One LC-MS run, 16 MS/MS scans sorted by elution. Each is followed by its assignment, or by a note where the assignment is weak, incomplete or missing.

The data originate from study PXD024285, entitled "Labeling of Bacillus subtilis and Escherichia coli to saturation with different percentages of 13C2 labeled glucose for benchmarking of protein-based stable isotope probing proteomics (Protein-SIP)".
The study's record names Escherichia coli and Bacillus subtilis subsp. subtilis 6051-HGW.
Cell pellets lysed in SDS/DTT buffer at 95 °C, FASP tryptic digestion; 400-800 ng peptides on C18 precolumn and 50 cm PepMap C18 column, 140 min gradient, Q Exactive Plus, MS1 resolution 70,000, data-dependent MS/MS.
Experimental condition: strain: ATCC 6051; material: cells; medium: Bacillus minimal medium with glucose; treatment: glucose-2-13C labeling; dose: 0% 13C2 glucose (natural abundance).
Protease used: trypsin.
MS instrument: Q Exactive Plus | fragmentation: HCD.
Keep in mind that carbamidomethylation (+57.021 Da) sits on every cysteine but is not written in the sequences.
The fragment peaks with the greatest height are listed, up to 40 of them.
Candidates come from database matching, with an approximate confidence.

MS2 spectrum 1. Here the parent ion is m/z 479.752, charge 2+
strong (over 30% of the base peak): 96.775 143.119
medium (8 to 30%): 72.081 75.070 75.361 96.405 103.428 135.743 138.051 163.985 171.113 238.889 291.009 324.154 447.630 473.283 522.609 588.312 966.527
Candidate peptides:
1) AVAEDVAQR (0.90)
Bonds covered: 3 of 8
Protein: Protein translocase subunit SecA (secA, P28366)
Protein's organism: Bacillus subtilis
Peak assignments: 72.08 is imm. V, 143.12 is a2, 171.11 is b2, 473.28 is y4, 588.31 is y5

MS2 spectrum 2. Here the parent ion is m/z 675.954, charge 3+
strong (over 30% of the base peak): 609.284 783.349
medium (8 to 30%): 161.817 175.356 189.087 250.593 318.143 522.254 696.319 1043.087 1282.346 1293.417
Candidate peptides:
1) DTFNTSSTSNSTSSSSSNSK (0.60)
2) anything else (0.40)
Peak assignments: 189.09 is a2, 522.25 is y5, 609.28 is y6, 696.32 is y7, 783.35 is y8

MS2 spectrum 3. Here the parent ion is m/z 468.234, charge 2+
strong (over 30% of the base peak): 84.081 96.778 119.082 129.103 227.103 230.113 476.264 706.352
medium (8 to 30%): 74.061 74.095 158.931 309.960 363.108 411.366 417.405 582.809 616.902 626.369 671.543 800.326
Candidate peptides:
1) TQTEGMLR (0.90)
Bonds covered: 2 of 7
Protein: Probable N-acetyl-alpha-D-glucosaminyl L-malate deacetylase 2 (bshB2, O31857)
Protein's organism: Bacillus subtilis
Peak assignments: 74.06 is a1, 230.11 is b2, 476.26 is y4, 706.35 is y6

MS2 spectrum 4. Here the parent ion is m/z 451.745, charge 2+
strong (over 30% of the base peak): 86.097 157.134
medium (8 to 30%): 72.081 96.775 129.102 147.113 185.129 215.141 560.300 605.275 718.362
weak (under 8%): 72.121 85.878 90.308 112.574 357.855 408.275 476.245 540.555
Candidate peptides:
1) ALIEEAEK (0.90)
Bonds covered: 3 of 7
Protein: Putative aspartate aminotransferase YhdR (yhdR, O07587)
Protein's organism: Bacillus subtilis
Peak assignments: 86.10 is imm. L/I, 129.10 is y1-H2O, 147.11 is y1, 157.13 is a2, 185.13 is b2, 605.28 is y5, 718.36 is y6

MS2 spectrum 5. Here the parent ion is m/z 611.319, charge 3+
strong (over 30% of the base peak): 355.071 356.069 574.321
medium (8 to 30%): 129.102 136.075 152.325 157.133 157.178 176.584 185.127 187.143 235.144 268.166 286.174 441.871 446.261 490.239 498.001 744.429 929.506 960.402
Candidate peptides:
1) ALTIAGSDSSGGAGIQADLK (0.90)
Bonds covered: 6 of 19
Protein: Pyridoxine kinase (pdxK, P39610)
Protein's organism: Bacillus subtilis
Peak assignments: 129.10 is y1-H2O, 157.13 is a2, 185.13 is b2, 268.17 is b3-H2O, 286.17 is b3, 446.26 is y4, 574.32 is y5, 744.43 is y7, 929.51 is y10

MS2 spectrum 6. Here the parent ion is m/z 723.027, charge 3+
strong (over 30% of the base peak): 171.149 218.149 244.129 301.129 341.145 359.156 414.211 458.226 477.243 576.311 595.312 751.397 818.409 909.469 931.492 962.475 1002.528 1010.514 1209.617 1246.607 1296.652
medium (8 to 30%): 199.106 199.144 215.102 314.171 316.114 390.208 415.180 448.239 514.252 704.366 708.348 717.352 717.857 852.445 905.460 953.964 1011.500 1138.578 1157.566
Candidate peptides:
1) SGVDVIYHSAGATGTGVFTEAK (0.99)
Bonds covered: 14 of 21
Protein: ABC transporter guanosine-binding protein NupN (nupN, O05252)
Protein's organism: Bacillus subtilis
Peak assignments: 215.10 is internal-VD, 218.15 is y2, 244.13 is b3, 301.13 is internal-YH, 314.17 is internal-VDV, 341.15 is b4-H2O, 359.16 is b4, 414.21 is internal-IYH, 448.24 is y4, 458.23 is b5, 595.31 is y5, 708.35 is y15-H2O++, 717.35 is y15++, 717.86 is y15++ iso1, 751.40 is y7, 852.45 is y8, 909.47 is y9, 953.96 is y19-NH3++, 962.48 is y19++, 1010.51 is y10, 1011.50 is b10-H2O, 1138.58 is y12, 1157.57 is b12, 1209.62 is y13, 1296.65 is y14

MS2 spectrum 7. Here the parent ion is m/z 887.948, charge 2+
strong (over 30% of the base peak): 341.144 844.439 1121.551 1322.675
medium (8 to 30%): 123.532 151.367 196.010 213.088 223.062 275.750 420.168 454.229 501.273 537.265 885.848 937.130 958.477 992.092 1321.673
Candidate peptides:
1) PDQLTVYNPATGEEIK (0.90)
Bonds covered: 6 of 15
Protein: Succinate-semialdehyde dehydrogenase [NADP(+)] (gabD, P94428)
Protein's organism: Bacillus subtilis
Peak assignments: 213.09 is b2, 341.14 is b3, 454.23 is b4, 537.27 is b5-H2O, 844.44 is y8, 958.48 is y9, 1121.55 is y10, 1321.67 is y12

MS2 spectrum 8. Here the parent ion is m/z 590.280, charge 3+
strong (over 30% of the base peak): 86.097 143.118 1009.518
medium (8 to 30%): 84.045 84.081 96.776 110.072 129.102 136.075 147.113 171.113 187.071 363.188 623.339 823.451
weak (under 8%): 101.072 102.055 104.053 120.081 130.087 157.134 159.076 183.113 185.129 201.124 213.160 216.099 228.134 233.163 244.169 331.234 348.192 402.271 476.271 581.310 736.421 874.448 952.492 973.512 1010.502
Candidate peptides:
1) YDTGGSSQVDDELAALK (0.90)
Bonds covered: 5 of 16
Protein: Phage shock protein A homolog (ydjF, P54617)
Protein's organism: Bacillus subtilis
Peak assignments: 84.05 is imm. E-H2O, 84.08 is imm. K-NH3, 86.10 is imm. L/I, 101.07 is imm. Q, 102.06 is imm. E, 129.10 is y1-H2O, 130.09 is y1-NH3, 136.08 is imm. Y, 147.11 is y1, 216.10 is internal-TGG, 331.23 is y3, 402.27 is y4, 874.45 is y8, 973.51 is y9
Likely co-fragmented peptide: GIGESLFISEK/2 at m/z 590.32, with 171.11 is b2, 228.13 is b3, 363.19 is y3, 476.27 is y4, 623.34 is y5, 736.42 is y6, 823.45 is y7, 952.49 is y8, 1009.52 is y9

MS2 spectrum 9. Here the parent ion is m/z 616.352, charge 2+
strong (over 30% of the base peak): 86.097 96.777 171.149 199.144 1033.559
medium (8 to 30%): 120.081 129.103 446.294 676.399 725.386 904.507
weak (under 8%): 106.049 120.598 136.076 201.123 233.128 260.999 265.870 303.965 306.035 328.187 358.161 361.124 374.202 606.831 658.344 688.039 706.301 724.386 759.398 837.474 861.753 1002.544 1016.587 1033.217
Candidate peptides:
1) VVEEVMVSVLK (0.90)
Bonds covered: 4 of 10
Protein: tRNA modification GTPase MnmE (mnmE, P25811)
Protein's organism: Bacillus subtilis
Peak assignments: 86.10 is imm. L/I, 129.10 is y1-H2O, 171.15 is a2, 199.14 is b2, 328.19 is b3, 358.16 is internal-VEE, 446.29 is y4, 676.40 is y6, 904.51 is y8, 1033.56 is y9

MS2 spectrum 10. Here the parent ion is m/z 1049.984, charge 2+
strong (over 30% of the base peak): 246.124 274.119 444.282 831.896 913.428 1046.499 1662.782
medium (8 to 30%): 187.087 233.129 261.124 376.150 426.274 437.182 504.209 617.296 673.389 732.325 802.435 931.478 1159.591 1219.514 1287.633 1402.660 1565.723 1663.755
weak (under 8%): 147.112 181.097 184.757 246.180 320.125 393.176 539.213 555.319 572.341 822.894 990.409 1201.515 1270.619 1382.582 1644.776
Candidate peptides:
1) SWYPYDQLDEETQPTVK (0.99)
Bonds covered: 14 of 16
Protein: DNA-directed RNA polymerase subunit delta (rpoE, P12464)
Protein's organism: Bacillus subtilis
Peak assignments: 147.11 is y1, 233.13 is internal-YP-CO, 246.12 is a2, 246.18 is y2, 261.12 is internal-YP, 274.12 is b2, 376.15 is internal-PYD, 426.27 is y4-H2O, 437.18 is b3, 444.28 is y4, 504.21 is internal-PYDQ, 539.21 is internal-YPYD, 555.32 is y5-NH3, 572.34 is y5, 617.30 is internal-PYDQL, 673.39 is y6, 802.44 is y7, 822.89 is y14-H2O++, 831.90 is y14++, 913.43 is y15++, 931.48 is y8, 1046.50 is y9, 1159.59 is y10, 1270.62 is y11-NH3, 1287.63 is y11, 1402.66 is y12, 1565.72 is y13, 1644.78 is y14-H2O, 1662.78 is y14

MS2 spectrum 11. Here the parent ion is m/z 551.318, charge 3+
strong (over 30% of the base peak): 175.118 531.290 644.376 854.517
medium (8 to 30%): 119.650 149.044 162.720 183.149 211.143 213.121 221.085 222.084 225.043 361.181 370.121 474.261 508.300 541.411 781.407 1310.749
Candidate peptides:
1) LNGSIELAPLIGLADR (0.90)
Bonds covered: 6 of 15
Protein: ATP phosphoribosyltransferase (hisG, O34520)
Protein's organism: Bacillus subtilis
Peak assignments: 175.12 is y1, 183.15 is internal-PL-CO, 211.14 is internal-PL, 361.18 is y3, 474.26 is y4, 531.29 is y5, 644.38 is y6, 781.41 is b8-NH3, 854.52 is y8

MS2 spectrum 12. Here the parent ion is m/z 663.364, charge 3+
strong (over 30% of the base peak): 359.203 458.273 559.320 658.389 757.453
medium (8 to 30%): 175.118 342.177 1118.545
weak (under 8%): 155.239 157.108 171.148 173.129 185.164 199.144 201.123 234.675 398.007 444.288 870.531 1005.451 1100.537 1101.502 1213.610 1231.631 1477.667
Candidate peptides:
1) LGFTVGEADDLLVVTVPSR (0.90)
Bonds covered: 8 of 18
Protein: Phenylalanine--tRNA ligase beta subunit (pheT, P17922)
Protein's organism: Bacillus subtilis
Peak assignments: 157.11 is y1-H2O, 171.15 is internal-VV-CO, 173.13 is internal-TV-CO, 175.12 is y1, 199.14 is internal-VV, 201.12 is internal-TV, 342.18 is y3-NH3, 359.20 is y3, 458.27 is y4, 559.32 is y5, 658.39 is y6, 757.45 is y7, 870.53 is y8, 1005.45 is b10, 1100.54 is b11-H2O, 1118.55 is b11, 1213.61 is b12-H2O, 1231.63 is b12

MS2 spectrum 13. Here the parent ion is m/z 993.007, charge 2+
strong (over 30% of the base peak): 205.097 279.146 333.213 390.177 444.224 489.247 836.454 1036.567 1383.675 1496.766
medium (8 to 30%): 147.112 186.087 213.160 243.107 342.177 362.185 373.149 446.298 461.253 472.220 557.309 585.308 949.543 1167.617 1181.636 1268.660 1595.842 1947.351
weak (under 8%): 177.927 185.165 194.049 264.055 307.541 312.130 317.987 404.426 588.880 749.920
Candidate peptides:
1) FGGQVLDTMSIENFISVK (0.99)
Bonds covered: 12 of 17
Protein: NADH dehydrogenase (ahpF, P42974)
Protein's organism: Bacillus subtilis
Peak assignments: 147.11 is y1, 185.17 is internal-VL-CO, 186.09 is internal-GQ, 205.10 is b2, 213.16 is internal-VL, 243.11 is internal-GGQ, 333.21 is y3, 342.18 is internal-GGQV, 362.19 is a4, 373.15 is b4-NH3, 390.18 is b4, 446.30 is y4, 461.25 is a5, 472.22 is b5-NH3, 489.25 is b5, 585.31 is b6-NH3, 836.45 is y7, 949.54 is y8, 1036.57 is y9, 1167.62 is y10, 1268.66 is y11, 1383.68 is y12, 1496.77 is y13, 1595.84 is y14

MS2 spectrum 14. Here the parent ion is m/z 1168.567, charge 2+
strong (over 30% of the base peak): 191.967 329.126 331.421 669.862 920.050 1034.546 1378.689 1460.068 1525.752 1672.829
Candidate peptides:
1) AGSMIGFFFTNEPVINYETAK (0.60)
2) anything else (0.40)
Peak assignments: 329.13 is b4-H2O, 1034.55 is y9, 1378.69 is y12, 1525.75 is y13, 1672.83 is y14

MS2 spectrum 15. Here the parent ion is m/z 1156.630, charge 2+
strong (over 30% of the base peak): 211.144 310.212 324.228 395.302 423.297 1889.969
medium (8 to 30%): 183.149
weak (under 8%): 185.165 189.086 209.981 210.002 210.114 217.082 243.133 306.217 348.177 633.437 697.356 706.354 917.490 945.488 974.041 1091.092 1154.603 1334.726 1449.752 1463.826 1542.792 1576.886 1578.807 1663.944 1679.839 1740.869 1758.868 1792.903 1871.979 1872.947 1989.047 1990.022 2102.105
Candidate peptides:
1) LPLVPLTEDERLSLSSTISEL (0.99)
Bonds covered: 13 of 20
Protein: 4-hydroxy-tetrahydrodipicolinate synthase (dapA, Q04796)
Protein's organism: Bacillus subtilis
Peak assignments: 183.15 is a2, 189.09 is internal-ST, 211.14 is b2, 217.08 is internal-SE, 243.13 is y2-H2O, 306.22 is b3-H2O, 310.21 is internal-PLV, 324.23 is b3, 348.18 is y3, 395.30 is a4, 423.30 is b4, 633.44 is b6, 917.49 is b17-H2O++, 945.49 is y17++, 974.04 is b18-H2O++, 1091.09 is b20++, 1334.73 is y12, 1449.75 is y13, 1463.83 is b13, 1576.89 is b14, 1578.81 is y14, 1663.94 is b15, 1679.84 is y15, 1792.90 is y16, 1871.98 is y17-H2O, 1872.95 is y17-NH3, 1889.97 is y17, 1989.05 is y18, 2102.11 is y19

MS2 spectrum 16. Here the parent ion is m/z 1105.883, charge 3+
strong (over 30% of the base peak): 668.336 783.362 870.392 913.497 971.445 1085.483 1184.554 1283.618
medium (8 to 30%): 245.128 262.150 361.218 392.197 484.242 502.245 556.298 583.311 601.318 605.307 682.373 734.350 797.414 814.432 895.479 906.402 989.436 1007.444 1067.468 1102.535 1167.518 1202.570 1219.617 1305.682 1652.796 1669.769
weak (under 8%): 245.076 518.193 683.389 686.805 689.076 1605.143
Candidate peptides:
1) TETGLVVNVPFFVNEGDTLVVNTSDGSYVSR (0.90)
Bonds covered: 13 of 30
Protein: Elongation factor P (efp, P49778)
Protein's organism: Bacillus subtilis
Peak assignments: 245.13 is y2-NH3, 262.15 is y2, 361.22 is y3, 392.20 is internal-PFF, 484.24 is b5-H2O, 502.25 is b5, 583.31 is b6-H2O, 601.32 is b6, 605.31 is internal-PFFVN, 668.34 is y6, 682.37 is b7-H2O, 734.35 is internal-PFFVNE, 783.36 is y7, 814.43 is b8, 870.39 is y8, 895.48 is b9-H2O, 913.50 is b9, 971.45 is y9, 1067.47 is y10-H2O, 1085.48 is y10, 1167.52 is y11-NH3, 1184.55 is y11, 1283.62 is y12